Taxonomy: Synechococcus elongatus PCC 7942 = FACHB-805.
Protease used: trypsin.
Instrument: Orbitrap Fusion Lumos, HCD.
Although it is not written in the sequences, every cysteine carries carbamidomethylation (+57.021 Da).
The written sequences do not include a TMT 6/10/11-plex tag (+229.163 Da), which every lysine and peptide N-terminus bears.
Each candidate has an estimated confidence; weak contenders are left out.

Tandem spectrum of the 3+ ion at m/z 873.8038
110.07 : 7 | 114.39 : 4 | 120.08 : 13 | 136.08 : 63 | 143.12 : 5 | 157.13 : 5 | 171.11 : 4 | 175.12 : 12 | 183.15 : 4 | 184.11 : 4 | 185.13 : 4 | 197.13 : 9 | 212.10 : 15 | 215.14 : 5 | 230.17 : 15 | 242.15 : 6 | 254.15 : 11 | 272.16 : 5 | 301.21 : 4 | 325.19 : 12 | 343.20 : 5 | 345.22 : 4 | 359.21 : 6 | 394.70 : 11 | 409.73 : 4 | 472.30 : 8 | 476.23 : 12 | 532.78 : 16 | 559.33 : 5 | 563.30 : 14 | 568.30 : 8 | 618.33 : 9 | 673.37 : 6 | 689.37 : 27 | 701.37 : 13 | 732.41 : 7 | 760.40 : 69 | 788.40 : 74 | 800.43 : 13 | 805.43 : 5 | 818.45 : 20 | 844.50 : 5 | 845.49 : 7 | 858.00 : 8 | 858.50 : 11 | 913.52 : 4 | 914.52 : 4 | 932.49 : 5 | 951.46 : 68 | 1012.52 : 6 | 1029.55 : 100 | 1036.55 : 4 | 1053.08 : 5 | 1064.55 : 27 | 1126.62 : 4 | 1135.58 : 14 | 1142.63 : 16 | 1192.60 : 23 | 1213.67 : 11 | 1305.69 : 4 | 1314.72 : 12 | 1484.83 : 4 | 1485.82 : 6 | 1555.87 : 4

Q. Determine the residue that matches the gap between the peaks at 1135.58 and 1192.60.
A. Between the peaks lies a gap of 57.02, matching glycine (G), for which the residue mass is 57.02.

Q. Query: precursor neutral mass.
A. 2618.390 Da, the result of (m/z minus 1.00728) times 3.

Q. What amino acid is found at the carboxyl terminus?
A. Arginine (R).

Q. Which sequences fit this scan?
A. ELSNDYIAGLTALPNPTFQGLR
How sure: 99%
Not ruled out: none

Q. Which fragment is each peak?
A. imm. F 120.08; imm. Y 136.08; internal GL-CO 143.12; internal IA-CO 157.13; internal GL 171.11; y1 175.12; internal PN-CO 184.11; internal IA 185.13; internal LT-H2O 197.13; internal PN 212.10; internal LT 215.14; intact tag 230.17; internal IAG 242.15; internal GLT-H2O 254.15; internal GLT 272.16; internal LPN 325.19; internal AGLT 343.20; y3 345.22; b1 359.21; y7^2 409.73; b2 472.30; b3 559.33; y10-NH3^2 563.30; b4 673.37; a5 760.40; b5 788.40; y7-H2O 800.43; y7 818.45; y8 932.49; b6 951.46; y9-NH3 1012.52; y9 1029.55; a7 1036.55; b7 1064.55; b8 1135.58; y10 1142.63; b9 1192.60; y11 1213.67; b10 1305.69; y12 1314.72; y14 1484.83; y14 13C 1485.82; y15 1555.87

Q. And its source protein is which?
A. Phycocyanobilin:ferredoxin oxidoreductase (pcyA, Q8KPS9), residues 126 to 147; number of other genes with the same peptide: 1.

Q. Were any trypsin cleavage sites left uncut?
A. Count: 0.